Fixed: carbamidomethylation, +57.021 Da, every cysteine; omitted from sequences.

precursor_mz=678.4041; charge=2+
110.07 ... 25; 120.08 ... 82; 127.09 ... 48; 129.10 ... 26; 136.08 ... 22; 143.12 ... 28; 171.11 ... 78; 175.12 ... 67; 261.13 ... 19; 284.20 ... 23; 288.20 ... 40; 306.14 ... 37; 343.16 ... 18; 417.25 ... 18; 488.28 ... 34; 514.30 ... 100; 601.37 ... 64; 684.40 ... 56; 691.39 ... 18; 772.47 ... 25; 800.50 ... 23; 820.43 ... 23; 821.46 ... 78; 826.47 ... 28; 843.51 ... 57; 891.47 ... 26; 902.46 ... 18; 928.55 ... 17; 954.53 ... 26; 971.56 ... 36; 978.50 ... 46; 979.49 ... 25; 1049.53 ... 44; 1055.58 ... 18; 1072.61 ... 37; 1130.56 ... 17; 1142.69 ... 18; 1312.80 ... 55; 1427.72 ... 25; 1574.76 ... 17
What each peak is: 143.12 [a2+], 171.11 [b2+], 175.12 [y1+], 284.20 [b3+], 288.20 [y2+], 417.25 [y3+], 488.28 [y4+], 601.37 [y5+], 772.47 [y6+], 826.47 [y7-NH3+], 843.51 [y7+], 954.53 [y8-NH3+], 971.56 [y8+], 1055.58 [y9-NH3+], 1072.61 [y9+]
Proposed peptides:
* VALTQAK(carb)LAEIR, 90%
Intensity explained: 40%
Bond coverage: 10 of 11
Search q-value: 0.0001
Source protein: Protein translocase subunit SecD (secD, Q9HXI1)
Residues: 215-226
Order taken from the database: V1-A2

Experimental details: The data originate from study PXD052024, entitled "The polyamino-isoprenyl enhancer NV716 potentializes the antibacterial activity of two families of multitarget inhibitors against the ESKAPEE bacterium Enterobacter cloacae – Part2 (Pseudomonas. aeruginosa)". Sample: Pseudomonas aeruginosa BWHPSA046. Experimental condition: strain: PAO1; material: total cell lysate; extract: streptavidin enrichment of desthiobiotin-clicked proteins. Proteins were subjected to digestion with trypsin. Acquisition instrument: Q Exactive Plus. Peaks come from MaxQuant's processed lists, in which most multiply charged fragments are given as 1+.